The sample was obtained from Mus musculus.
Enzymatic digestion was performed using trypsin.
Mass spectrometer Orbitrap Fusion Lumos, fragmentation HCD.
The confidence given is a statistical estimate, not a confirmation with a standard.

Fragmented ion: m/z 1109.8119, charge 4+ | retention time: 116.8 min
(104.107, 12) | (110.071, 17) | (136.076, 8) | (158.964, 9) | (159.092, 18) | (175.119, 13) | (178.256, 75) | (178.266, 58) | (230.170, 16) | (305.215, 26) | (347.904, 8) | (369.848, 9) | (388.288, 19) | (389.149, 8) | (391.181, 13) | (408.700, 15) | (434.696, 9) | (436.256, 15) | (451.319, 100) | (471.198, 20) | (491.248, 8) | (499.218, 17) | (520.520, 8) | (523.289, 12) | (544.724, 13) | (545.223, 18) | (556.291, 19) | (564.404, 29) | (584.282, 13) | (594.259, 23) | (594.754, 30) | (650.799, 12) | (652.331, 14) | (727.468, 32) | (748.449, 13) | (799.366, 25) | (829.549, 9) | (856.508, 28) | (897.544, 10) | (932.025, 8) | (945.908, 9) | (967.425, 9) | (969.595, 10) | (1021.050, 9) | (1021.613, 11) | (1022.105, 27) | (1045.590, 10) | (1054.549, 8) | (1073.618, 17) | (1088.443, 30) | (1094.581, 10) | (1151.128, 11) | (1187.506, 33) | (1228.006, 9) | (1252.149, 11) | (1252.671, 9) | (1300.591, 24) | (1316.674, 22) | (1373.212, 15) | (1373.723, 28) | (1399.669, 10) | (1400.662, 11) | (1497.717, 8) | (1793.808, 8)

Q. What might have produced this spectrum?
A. (tmtpro)-MSEM(ox)C(cam)EVLVYDSWEAEDPTK(tmtpro)VVEDIEYLK(tmtpro)
Confidence: 0.99
Other candidates: n/a

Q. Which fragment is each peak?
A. 136.08 (immonium Y); 159.09 (immonium W); 305.22 (cleaved tag); 389.15 (int(C(cam)EV)); 436.26 (b1); 451.32 (y1); 491.25 (int(LVYD)); 523.29 (b2); 564.40 (y2); 652.33 (b3); 727.47 (y3); 799.37 (b4); 829.55 (int(PTK(tmtpro)VV)); 856.51 (y4); 969.60 (y5); 1021.61 (y12^2); 1088.44 (b6); 1187.51 (b7); 1300.59 (b8); 1399.67 (b9); 1400.66 (b9+i)

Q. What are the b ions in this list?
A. b1, b2, b3, b4, b6, b7, b8 and b9.

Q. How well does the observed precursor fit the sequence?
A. theoretical_mz=1109.8068; error=+4.6 ppm.

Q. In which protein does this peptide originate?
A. NADH dehydrogenase [ubiquinone] 1 alpha subcomplex subunit 10, mitochondrial (Ndufa10, Q99LC3), residues 249 to 277.

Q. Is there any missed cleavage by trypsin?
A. 1 altogether: after K20.